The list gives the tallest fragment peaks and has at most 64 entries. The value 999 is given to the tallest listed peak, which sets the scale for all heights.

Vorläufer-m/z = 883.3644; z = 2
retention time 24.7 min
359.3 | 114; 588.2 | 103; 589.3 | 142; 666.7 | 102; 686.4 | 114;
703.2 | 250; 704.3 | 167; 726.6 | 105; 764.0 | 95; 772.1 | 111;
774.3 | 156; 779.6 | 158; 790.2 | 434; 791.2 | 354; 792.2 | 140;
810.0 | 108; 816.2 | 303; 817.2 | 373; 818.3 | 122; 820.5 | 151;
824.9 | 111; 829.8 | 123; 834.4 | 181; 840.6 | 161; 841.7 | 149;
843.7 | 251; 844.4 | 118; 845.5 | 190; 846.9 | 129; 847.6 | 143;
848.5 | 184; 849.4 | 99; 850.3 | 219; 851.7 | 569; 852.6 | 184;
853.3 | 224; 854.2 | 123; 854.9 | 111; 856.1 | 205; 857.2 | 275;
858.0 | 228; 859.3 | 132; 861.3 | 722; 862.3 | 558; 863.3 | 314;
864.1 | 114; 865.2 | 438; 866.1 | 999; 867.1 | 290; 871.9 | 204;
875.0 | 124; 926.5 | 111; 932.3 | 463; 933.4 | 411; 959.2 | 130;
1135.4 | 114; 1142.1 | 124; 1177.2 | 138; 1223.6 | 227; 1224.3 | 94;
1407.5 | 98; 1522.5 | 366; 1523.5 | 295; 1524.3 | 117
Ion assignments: y9 at 861.3, y10 at 932.3, y8 at 790.2, b7-NH3 at 817.2, y15 or b15 at 1522.5, b7-H2O at 816.2, b6 or y7 at 703.2, y12²⁺ or b5 at 589.3, b9-NH3 at 959.2, b7-NH3+i at 818.3, y6 at 588.2, b14 at 1407.5
Assignment: ENSEENMAASDSAADPK
Confidence: 0.99
Modified residues: none | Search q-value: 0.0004 | Neutral mass: 1764.714 Da | Residues whose order the peaks leave open: E1-M7, S10-D11, S12-A14, D15-K17

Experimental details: Digest: trypsin. Fragmentation was done with CID. Fragment m/z values are accurate only to about 0.5.